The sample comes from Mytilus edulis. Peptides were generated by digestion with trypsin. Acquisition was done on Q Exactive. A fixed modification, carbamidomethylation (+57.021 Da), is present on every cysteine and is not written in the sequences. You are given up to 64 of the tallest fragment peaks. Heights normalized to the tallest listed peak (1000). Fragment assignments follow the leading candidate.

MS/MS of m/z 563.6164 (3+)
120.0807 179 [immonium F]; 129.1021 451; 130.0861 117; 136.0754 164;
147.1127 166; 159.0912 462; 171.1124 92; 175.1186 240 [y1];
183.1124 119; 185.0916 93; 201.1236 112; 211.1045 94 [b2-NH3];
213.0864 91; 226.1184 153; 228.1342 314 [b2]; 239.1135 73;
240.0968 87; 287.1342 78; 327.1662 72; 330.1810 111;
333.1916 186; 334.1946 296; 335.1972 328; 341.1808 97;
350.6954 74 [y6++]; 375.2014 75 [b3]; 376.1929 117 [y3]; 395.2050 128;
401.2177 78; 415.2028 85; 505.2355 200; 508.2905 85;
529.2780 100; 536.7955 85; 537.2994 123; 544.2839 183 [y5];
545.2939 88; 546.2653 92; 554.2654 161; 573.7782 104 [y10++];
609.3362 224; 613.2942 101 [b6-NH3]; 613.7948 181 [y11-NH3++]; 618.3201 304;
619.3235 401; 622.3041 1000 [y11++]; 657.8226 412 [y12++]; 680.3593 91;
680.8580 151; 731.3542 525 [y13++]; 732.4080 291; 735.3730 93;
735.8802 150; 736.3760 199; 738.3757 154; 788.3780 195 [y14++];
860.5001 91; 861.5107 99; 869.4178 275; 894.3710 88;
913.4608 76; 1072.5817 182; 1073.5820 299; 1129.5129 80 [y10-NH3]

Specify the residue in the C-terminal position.
The residue is arginine (R).

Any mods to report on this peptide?
No modifications to list.

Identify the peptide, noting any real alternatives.
LNFAPSETERPASNR
Est. probability: 99%

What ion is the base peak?
The peak at m/z 622.3041 is assigned to y11++, which represents the last 11 residues (PSETERPASNR), charge 2+.